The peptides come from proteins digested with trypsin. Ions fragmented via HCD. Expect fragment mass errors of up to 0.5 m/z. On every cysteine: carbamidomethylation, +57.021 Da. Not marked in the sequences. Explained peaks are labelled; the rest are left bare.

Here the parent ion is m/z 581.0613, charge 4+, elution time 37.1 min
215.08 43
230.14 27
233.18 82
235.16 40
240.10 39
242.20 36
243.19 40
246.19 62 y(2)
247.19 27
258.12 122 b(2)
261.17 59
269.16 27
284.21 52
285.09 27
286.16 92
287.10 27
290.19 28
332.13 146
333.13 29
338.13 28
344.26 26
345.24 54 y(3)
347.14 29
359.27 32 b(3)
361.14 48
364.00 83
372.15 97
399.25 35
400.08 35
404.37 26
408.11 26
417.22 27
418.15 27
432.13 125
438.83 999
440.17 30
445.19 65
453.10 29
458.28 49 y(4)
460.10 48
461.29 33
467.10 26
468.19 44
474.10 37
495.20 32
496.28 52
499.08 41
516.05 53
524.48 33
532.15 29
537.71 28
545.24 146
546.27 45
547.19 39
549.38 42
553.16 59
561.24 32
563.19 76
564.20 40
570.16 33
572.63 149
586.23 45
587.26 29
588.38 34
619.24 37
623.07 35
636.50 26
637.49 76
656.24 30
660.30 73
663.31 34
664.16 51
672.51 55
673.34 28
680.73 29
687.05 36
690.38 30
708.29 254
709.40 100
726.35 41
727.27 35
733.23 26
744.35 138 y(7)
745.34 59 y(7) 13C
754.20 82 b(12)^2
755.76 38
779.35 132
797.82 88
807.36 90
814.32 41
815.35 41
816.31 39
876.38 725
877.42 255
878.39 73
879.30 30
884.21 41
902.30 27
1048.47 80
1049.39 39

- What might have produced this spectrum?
  KETYNFTKPYAYAGTQIVVK
Confidence: 99%
Next best: none

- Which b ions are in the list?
  b2, b3 and b12.

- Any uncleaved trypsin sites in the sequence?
  Number missed: 1, directly after K1.